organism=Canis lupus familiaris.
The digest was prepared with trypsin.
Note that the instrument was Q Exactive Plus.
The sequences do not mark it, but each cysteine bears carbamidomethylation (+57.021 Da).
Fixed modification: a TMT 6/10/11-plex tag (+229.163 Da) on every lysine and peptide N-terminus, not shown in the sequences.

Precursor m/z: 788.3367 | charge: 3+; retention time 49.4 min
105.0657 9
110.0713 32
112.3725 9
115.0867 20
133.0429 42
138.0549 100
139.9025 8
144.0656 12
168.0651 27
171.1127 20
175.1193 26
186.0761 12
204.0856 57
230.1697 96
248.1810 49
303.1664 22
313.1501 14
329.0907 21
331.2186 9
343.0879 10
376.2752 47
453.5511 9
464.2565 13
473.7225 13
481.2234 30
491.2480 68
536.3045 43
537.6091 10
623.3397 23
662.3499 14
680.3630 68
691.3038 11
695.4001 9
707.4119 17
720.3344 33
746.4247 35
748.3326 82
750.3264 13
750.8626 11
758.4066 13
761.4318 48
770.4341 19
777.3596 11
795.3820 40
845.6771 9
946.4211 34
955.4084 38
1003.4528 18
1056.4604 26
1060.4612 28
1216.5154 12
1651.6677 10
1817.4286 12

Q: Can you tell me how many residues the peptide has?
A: The peptide has 17 residues.

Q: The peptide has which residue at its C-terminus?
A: It is lysine (K).

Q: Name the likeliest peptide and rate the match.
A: TCPCPTGGSCTCDGSCK
Assignment confidence: 0.99
Not ruled out: -

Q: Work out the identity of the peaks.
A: 133.0429 [immonium C(cam)] | 230.1697 [whole tag] | 303.1664 [y3-H2O(2+)] | 313.1501 [internal PTGG] | 331.2186 [b1] | 376.2752 [y1] | 491.2480 [b2] | 536.3045 [y2] | 623.3397 [y3] | 662.3499 [y4-H2O] | 680.3630 [y4] | 720.3344 [a4] | 748.3326 [b4] | 795.3820 [y5] | 946.4211 [b6] | 955.4084 [y6] | 1003.4528 [b7] | 1056.4604 [y7] | 1060.4612 [b8] | 1216.5154 [y8]

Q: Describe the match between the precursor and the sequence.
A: The calculated m/z is 788.3368, so the error is -0.1 ppm.

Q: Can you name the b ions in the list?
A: b1, b2, b4, b6, b7 and b8.